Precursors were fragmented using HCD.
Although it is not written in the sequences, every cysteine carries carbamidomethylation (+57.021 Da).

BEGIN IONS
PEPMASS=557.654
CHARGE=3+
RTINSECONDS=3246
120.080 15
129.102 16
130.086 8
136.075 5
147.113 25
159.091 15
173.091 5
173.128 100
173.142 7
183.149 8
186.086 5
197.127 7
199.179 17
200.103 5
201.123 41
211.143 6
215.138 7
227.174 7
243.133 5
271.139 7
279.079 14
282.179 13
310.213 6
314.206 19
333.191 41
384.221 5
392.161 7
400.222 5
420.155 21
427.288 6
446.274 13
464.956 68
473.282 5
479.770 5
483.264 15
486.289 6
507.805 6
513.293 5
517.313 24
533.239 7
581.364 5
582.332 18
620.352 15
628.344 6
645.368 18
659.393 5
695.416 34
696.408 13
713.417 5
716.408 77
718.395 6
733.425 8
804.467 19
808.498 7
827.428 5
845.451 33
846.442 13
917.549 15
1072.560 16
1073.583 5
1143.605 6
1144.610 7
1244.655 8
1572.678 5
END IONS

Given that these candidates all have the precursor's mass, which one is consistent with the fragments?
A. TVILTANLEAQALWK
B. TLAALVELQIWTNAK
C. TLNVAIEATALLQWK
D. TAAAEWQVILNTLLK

TVILTANLEAQALWK, option A.

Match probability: 99%
Annotation:
y1: 147.113
y2: 333.191
y3: 446.274
y4: 517.313
y5: 645.368
y6: 716.408
y7: 845.451
y8(2+): 479.770
y9: 1072.560
y10: 1143.605
y11: 1244.655
b2: 201.123
b3: 314.206
b4: 427.288
b7: 713.417
y1-18: 129.102
y1-17: 130.086
y5-17: 628.344
y7-18: 827.428
b6-18: 581.364
b7-18: 695.416
b8-18: 808.498
a2: 173.128
int(TA): 173.091
int(AN): 186.086
int(LT-18): 197.127
int(IL-28): 199.179
int(AQ): 200.103
int(LT): 215.138
int(IL): 227.174
int(LE): 243.133
int(AQA): 271.139
int(AQAL): 384.221
imm W: 159.091
y10 iso1: 1144.610